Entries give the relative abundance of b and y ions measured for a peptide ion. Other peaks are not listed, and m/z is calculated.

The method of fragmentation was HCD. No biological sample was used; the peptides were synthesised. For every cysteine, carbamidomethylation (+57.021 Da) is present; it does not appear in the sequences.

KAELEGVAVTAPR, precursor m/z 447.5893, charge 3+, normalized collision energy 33
1) 175.119  17 [y1]
2) 200.139  2 [b2]
3) 222.632  2 [y4++]
4) 272.172  19 [y2]
5) 314.669  1 [b6++]
6) 329.182  4 [b3]
7) 343.209  22 [y3]
8) 357.219  1 [y7++]
9) 442.266  6 [b4]
10) 444.257  100 [y4]
11) 499.779  1 [b10++]
12) 543.325  32 [y5]
13) 571.309  4 [b5]
14) 614.362  26 [y6]
15) 628.330  25 [b6]
16) 727.398  17 [b7]
17) 770.452  3 [y8]
18) 798.436  14 [b8]

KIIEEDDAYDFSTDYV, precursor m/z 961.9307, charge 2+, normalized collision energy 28
1) 118.086  4 [y1]
2) 242.186  5 [b2]
3) 281.150  98 [y2]
4) 355.270  23 [b3]
5) 396.177  7 [y3]
6) 484.313  13 [b4]
7) 497.224  10 [y4]
8) 584.256  16 [y5]
9) 596.772  41 [b10++]
10) 613.356  14 [b5]
11) 670.306  22 [b11++]
12) 713.822  22 [b12++]
13) 728.383  18 [b6]
14) 731.325  42 [y6]
15) 821.860  12 [b14++]
16) 843.409  38 [b7]
17) 914.447  54 [b8]
18) 1077.510  85 [b9]
19) 1192.537  100 [b10]
20) 1339.605  49 [b11]
21) 1426.637  9 [b12]

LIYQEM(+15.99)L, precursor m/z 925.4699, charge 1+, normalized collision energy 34
1) 227.175  100 [b2]
2) 279.137  69 [y2]
3) 390.239  41 [b3]
4) 408.180  56 [y3]
5) 536.238  30 [y4]
6) 647.340  44 [b5]
7) 699.302  59 [y5]
8) 794.375  51 [b6]

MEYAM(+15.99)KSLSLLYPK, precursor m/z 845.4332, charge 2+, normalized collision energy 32
1) 147.113  15 [y1]
2) 244.166  100 [y2]
3) 261.090  28 [b2]
4) 407.229  24 [y3]
5) 424.154  13 [b3]
6) 495.191  8 [b4]
7) 520.313  4 [y4]
8) 633.860  4 [y11++]
9) 642.226  4 [b5]
10) 715.392  7 [y12++]
11) 720.429  3 [y6]
12) 770.321  3 [b6]
13) 833.513  6 [y7]
14) 857.353  3 [b7]
15) 920.545  13 [y8]
16) 970.437  2 [b8]
17) 1048.640  14 [y9]
18) 1057.469  2 [b9]
19) 1170.553  6 [b10]
20) 1195.676  3 [y10]
21) 1266.713  2 [y11]
22) 1283.637  6 [b11]
23) 1429.776  3 [y12]
24) 1446.701  2 [b12]

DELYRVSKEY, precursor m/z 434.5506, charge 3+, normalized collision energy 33
1) 182.081  60 [y1]
2) 245.077  52 [b2]
3) 311.124  6 [y2]
4) 391.214  32 [y6++]
5) 472.745  100 [y7++]
6) 526.251  10 [y4]
7) 529.287  79 [y8++]
8) 593.809  5 [y9++]
9) 625.319  6 [y5]
10) 677.325  2 [b5]
11) 781.420  17 [y6]
12) 944.484  12 [y7]

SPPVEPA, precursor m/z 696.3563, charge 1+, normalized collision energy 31
1) 185.092  37 [b2]
2) 187.108  19 [y2]
3) 282.145  22 [b3]
4) 381.213  33 [b4]
5) 510.256  100 [b5]
6) 512.271  9 [y5]
7) 609.324  19 [y6]